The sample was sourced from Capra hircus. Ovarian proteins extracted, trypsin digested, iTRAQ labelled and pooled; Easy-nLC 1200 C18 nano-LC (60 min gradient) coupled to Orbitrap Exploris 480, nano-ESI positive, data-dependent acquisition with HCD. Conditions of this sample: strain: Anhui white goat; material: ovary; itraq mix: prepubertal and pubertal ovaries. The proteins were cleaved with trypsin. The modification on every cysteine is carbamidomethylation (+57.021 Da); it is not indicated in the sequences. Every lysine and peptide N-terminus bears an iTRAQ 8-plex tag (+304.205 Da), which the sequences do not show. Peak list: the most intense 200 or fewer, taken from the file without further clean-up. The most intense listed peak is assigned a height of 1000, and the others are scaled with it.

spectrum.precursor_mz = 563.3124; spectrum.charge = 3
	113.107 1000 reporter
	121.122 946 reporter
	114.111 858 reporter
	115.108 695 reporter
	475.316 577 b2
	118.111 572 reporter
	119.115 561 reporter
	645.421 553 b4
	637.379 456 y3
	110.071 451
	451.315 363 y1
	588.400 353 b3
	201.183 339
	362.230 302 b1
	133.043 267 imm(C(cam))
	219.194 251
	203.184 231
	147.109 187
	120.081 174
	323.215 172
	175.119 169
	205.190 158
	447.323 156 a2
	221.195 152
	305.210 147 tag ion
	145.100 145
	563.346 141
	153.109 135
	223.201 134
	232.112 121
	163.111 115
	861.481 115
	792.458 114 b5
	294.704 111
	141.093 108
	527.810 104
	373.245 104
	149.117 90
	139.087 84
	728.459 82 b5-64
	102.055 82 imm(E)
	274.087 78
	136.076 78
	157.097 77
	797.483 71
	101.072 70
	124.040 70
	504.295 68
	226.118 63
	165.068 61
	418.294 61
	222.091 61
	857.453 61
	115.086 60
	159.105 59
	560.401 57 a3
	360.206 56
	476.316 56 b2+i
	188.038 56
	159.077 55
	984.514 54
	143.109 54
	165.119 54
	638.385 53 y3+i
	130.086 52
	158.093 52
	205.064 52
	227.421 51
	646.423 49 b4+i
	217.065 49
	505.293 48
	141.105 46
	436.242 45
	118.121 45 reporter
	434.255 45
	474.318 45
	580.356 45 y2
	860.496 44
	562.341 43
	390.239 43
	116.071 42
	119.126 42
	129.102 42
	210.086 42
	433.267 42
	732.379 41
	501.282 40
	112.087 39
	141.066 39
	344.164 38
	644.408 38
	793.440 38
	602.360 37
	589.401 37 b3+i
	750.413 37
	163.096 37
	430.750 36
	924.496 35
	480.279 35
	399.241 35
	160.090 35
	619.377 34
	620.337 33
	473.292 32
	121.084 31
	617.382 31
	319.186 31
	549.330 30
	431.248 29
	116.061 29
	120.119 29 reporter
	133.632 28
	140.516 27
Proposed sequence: GLLGM[Oxidation]CVGEK - firm
Modifications: oxidation on M5 | Molecular formula: C58[13C]14H126N18[15N]2O21S2 | Monoisotopic mass: 1686.9258 Da | Mass error: -6.2 ppm | Share of listed intensity explained: 55% | Bonds covered: 8 of 9 | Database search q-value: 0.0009 | Neutral mass: 1686.915 Da | Order taken from the database: C6-V7